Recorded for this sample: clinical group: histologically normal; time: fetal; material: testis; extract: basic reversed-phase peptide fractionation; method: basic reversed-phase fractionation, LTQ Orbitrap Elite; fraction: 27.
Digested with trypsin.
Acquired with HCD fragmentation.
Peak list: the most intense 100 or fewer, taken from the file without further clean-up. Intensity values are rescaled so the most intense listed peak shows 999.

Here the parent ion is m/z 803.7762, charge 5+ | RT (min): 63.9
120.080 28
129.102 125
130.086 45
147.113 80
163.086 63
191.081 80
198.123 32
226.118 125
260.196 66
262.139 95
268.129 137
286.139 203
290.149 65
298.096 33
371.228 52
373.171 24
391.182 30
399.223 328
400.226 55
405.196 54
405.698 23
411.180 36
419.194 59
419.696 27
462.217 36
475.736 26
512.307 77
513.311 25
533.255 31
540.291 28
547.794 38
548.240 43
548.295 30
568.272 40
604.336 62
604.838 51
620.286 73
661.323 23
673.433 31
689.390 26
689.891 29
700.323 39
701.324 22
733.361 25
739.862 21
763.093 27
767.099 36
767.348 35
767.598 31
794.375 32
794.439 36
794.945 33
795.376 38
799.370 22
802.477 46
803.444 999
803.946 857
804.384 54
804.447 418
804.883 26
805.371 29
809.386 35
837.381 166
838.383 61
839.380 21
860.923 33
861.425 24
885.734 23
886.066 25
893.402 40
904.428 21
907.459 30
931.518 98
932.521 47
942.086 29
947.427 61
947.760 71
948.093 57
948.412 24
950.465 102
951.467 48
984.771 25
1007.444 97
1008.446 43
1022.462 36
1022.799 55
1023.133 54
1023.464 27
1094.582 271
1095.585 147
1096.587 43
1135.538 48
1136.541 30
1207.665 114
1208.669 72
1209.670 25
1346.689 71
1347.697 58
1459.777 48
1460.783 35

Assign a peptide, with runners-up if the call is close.
(carb)-FVIHC(cam)HIPQWGSDKC(cam)EEQLEETIKNC(cam)LSAAEDK - secure, 99%

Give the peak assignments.
120.080 Imm-F | 129.102 y1-H2O | 130.086 y1-NH3 | 147.113 y1 | 163.086 a1 | 191.081 b1 | 262.139 y2 | 290.149 b2 | 373.171 y3-H2O | 391.182 y3 | 411.180 IHC(cam) internal | 419.194 b6++ | 419.696 b6++ M+1 | 462.217 y4 | 475.736 b7++ | 533.255 y5 | 540.291 b4 | 548.240 IHC(cam)H internal | 568.272 y10++ | 620.286 y6 | 700.323 b5 | 701.324 b5 M+1 | 739.862 y13++ | 795.376 y14-H2O++ | 809.386 a6 | 837.381 b6 | 838.383 b6 M+1 | 839.380 b6 M+2 | 860.923 y15++ | 861.425 y15++ M+1 | 893.402 y8 | 947.427 y24+++ | 947.760 y24+++ M+1 | 948.093 y24+++ M+2 | 950.465 b7 | 951.467 b7 M+1 | 1007.444 y9 | 1008.446 y9 M+1 | 1022.462 y26+++ | 1022.799 y26+++ M+1 | 1023.133 y26+++ M+2 | 1023.464 y26+++ M+3 | 1135.538 y10 | 1136.541 y10 M+1

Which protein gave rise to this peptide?
Core histone macro-H2A.2 (MACROH2A2, Q9P0M6), residues 272 to 304.